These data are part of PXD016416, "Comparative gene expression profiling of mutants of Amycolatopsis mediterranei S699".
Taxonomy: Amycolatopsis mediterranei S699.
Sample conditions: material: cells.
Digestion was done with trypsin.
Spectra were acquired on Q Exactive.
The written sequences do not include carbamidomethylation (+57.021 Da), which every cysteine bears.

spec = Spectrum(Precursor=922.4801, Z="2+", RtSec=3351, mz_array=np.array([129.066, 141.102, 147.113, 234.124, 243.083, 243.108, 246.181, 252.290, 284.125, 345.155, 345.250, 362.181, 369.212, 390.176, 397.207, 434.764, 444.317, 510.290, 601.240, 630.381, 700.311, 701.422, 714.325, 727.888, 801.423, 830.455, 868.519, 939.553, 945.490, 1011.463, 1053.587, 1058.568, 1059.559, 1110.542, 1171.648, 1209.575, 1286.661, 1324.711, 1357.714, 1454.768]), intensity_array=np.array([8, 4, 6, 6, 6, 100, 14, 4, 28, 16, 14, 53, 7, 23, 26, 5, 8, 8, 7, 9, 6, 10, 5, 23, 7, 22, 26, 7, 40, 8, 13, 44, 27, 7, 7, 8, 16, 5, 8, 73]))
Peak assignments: b2 129.066 | y1 147.113 | b3 243.108 | y2 246.181 | int. PAD 284.125 | y3 345.250 | a4 362.181 | b4 390.176 | int. PADI 397.207 | y4 444.317 | int. PADII 510.290 | y6 630.381 | y7 701.422 | y14^2+ 727.888 | y15^2+ 801.423 | y8 830.455 | y9 945.490 | y10 1058.568 | y11 1171.648 | y13 1357.714 | y14 1454.768
Candidates:
1. AGNFPADIIDEAADVVVK [confident, 99%]
Modifications: none | Elemental formula: C82H130N20O28 | Matched intensity: 74% | Source protein: Succinate--CoA ligase [ADP-forming] subunit beta (sucC, A0A9R0NRH5) | Position in protein: 158-175 | Observed mass: 1842.946 Da | Order not shown by the fragments: A1-G2, A6-D7, A13-D14